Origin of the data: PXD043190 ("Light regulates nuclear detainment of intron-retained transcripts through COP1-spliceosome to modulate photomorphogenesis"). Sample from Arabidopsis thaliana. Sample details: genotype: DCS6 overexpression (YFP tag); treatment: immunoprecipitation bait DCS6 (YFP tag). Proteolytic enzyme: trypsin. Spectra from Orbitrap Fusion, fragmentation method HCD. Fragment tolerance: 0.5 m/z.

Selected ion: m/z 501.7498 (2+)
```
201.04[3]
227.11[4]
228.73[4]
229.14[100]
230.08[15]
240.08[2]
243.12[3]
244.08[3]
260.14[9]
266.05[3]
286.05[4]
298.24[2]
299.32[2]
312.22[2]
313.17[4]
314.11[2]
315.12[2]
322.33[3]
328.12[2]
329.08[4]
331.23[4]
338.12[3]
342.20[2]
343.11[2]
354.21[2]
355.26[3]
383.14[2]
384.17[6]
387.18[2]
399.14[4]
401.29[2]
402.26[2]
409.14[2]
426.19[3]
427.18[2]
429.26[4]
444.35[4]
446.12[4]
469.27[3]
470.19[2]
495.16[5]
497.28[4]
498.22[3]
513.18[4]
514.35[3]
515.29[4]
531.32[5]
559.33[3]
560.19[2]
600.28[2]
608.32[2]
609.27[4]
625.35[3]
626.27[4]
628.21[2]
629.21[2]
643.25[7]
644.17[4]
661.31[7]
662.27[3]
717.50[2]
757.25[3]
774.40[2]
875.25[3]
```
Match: MQADNTLPL
Assignment confidence: 99%
Competing matches: nothing close
Mods: none
Molecular formula: C42H71N11O15S
Calculated mass: 1001.4852 Da
Error: -0.1 ppm
Matched intensity: 45%
Bonds covered: 5 of 8
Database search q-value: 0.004
Precursor neutral mass: 1001.485 Da
Fragment assignments: y(2)+ at 229.14, b(2)-NH3+ at 243.12, b(2)+ at 260.14, b(3)-H2O+ at 313.17, b(3)+ at 331.23, y(3)+ at 342.20, b(4)+ at 446.12, b(6)-H2O+ at 643.25, b(6)+ at 661.31, b(6)+ isotope at 662.27, b(7)+ at 774.40